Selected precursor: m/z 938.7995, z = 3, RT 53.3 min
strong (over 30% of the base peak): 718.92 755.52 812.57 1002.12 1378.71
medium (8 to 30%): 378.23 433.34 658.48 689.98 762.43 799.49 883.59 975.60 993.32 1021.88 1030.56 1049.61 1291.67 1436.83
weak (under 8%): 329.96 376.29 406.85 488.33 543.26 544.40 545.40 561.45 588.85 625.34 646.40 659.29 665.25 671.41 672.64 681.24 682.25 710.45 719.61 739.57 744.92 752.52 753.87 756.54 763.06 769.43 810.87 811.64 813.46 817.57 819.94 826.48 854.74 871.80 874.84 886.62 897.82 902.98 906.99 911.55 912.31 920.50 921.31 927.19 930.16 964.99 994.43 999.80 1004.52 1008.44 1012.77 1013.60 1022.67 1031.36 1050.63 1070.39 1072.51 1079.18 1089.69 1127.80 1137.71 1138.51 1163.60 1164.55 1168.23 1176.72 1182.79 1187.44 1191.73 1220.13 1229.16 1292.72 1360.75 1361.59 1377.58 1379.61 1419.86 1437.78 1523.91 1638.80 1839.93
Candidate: (tmt)-QGQQQSYNQSPYSNYGPPQGK(tmt)
Match confidence: 99%
Calculated mass: 2813.3775 Da; Precursor mass error: -0.3 ppm; Explained intensity: 82%; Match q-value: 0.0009; From protein: Interleukin enhancer-binding factor 3 (ILF3, Q12906); Protein positions: 753-773; Termini: one end was not made by the enzyme; Order not shown by the fragments: G2-Q4, P11-Y12
Fragment assignments: 376.29 is y1, 378.23 is y5++, 406.85 is y6++, 433.34 is y2, 488.33 is y7++, 561.45 is y3, 588.85 is y9++, 658.48 is y4, 659.29 is y4 M+1, 671.41 is b4, 689.98 is b10++, 718.92 is y11++, 755.52 is y5, 756.54 is y5 M+1, 762.43 is y12++, 799.49 is b5, 812.57 is y6, 813.46 is y6 M+1, 819.94 is b12++, 826.48 is y13++, 883.59 is y14++, 886.62 is b6, 911.55 is b14-H2O++, 920.50 is b14++, 975.60 is y7, 993.32 is b15-H2O++, 1002.12 is b15++, 1008.44 is y16++, 1021.88 is b16-H2O++ or b16-NH3++, 1030.56 is b16++, 1049.61 is b7, 1050.63 is b7 M+1, 1079.18 is b17++, 1089.69 is y8, 1163.60 is b8, 1164.55 is b8 M+1, 1176.72 is y9, 1229.16 is y20++, 1291.67 is b9, 1292.72 is b9 M+1, 1360.75 is b10-H2O, 1361.59 is b10-H2O M+1, 1378.71 is b10, 1379.61 is b10 M+1, 1436.83 is y11, 1437.78 is y11 M+1, 1523.91 is y12, 1638.80 is b12, 1839.93 is b14

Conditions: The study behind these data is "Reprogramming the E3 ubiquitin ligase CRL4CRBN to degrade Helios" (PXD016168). Sample source (organism): Homo sapiens. Sample details: run type: fraction series; strain: Jurkat; material: cells; health: T-cell acute lymphoblastic leukemia cell line; time: 4 hours; tmt channels: vehicle (DMSO) x3, ALV1 1 µM, ALV2 1 µM; fraction: 22. Protease: trypsin. MS2 spectra: CID, acquired on Orbitrap Fusion Lumos. Fragments were measured at unit resolution, so match them within 0.5 m/z.